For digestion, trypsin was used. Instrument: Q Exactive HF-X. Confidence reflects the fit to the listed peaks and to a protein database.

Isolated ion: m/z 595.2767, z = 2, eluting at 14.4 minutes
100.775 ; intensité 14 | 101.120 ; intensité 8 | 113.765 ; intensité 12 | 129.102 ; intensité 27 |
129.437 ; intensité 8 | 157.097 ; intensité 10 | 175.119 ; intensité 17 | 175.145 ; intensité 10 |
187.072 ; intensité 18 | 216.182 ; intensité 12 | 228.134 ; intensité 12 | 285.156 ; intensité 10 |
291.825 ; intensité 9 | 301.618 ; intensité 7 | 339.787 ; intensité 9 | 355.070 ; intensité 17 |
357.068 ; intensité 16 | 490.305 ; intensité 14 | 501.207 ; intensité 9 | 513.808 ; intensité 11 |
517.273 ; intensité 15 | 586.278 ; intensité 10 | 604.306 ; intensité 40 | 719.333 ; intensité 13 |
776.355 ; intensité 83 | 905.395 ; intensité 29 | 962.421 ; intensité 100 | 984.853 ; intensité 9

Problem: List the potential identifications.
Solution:
#1 AGVGEGDSGGVER, 0.99

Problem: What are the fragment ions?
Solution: internal GV-CO = 129.102; internal GV = 157.097; y1 = 175.119; internal GE = 187.072; b3 = 228.134; b4 = 285.156; y5 = 517.273; y6 = 604.306; y7 = 719.333; y8 = 776.355; y9 = 905.395; y10 = 962.421